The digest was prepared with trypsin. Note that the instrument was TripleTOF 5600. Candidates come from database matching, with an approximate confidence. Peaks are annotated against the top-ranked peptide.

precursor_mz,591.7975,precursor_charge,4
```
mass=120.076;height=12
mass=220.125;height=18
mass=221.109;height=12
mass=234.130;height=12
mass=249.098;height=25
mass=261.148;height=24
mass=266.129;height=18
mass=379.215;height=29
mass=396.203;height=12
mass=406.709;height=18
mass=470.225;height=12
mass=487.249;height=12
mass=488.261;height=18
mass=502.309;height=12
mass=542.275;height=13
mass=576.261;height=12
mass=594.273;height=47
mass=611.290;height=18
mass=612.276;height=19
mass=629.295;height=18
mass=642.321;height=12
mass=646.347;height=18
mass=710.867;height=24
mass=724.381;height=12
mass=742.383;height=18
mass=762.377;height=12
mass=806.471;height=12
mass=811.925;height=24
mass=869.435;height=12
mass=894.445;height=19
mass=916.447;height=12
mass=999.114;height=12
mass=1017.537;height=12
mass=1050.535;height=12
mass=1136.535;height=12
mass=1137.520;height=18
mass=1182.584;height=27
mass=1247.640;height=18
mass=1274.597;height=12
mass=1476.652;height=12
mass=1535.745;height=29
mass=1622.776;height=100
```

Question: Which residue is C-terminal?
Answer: Lysine (K)

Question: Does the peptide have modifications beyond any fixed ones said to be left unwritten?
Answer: No, none.

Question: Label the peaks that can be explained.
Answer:
487.25,y(4)
894.45,y(7)
1050.54,y(8)
646.35,y(10) 2+
710.87,y(11) 2+
1535.75,y(12)
1622.78,y(13)
266.13,b(2)
379.22,b(3)
542.28,b(4)
629.30,b(5)
742.38,b(6)
470.23,y(4)-NH3
249.10,b(2)-NH3
611.29,b(5)-H2O
612.28,b(5)-NH3
724.38,b(6)-H2O
1182.58,p 2+

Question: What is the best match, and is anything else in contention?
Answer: QHLYSISDEQLRPYFPENK [99%]

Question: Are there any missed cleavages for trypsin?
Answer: Zero.

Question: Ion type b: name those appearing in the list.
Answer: b2, b3, b4, b5 and b6.